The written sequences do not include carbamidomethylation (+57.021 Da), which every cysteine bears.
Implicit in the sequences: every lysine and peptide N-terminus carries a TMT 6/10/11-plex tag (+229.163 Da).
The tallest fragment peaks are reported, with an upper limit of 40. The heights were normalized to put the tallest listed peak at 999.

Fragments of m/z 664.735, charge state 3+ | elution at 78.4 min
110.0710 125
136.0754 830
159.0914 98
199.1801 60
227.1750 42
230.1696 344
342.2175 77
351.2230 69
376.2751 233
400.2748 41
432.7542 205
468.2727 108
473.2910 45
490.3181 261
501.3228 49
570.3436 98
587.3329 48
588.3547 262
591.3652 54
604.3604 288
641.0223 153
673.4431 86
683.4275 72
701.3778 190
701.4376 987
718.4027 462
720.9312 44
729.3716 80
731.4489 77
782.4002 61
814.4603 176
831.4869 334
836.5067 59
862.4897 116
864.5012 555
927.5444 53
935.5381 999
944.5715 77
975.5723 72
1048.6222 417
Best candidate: GLTSLYALILNNNK
Posterior probability: 99%
Modifications: only the fixed ones; Chemical formula: C85[13C]8H156N20[15N]2O25; Calculated monoisotopic mass: 1991.1821 Da; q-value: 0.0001; Source protein: Asporin (Aspn, Q99MQ4); Residues: 117-130; Residues the ladder does not order: G1-L2
Matched peaks: Imm-Y = 136.0754, internal LI-CO = 199.1801, internal LI = 227.1750, tag ion = 230.1696, y1 = 376.2751, b2 = 400.2748, y2-NH3 = 473.2910, y2 = 490.3181, b3 = 501.3228, b4-H2O = 570.3436, y3-NH3 = 587.3329, b4 = 588.3547, y3 = 604.3604, a5 = 673.4431, b5-H2O = 683.4275, y4-NH3 = 701.3778, b5 = 701.4376, y4 = 718.4027, y5-NH3 = 814.4603, y5 = 831.4869, a6 = 836.5067, b6 = 864.5012, y6-NH3 = 927.5444, b7 = 935.5381, y6 = 944.5715, b8 = 1048.6222

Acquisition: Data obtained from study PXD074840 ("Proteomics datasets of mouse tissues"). Sample organism: Mus musculus. Experimental condition: strain: C57BL/6N; sex: male and female mixed in TMT set. Protease for the digest: trypsin. The measurements used Orbitrap Exploris 240 as the mass spectrometer and HCD for fragmentation.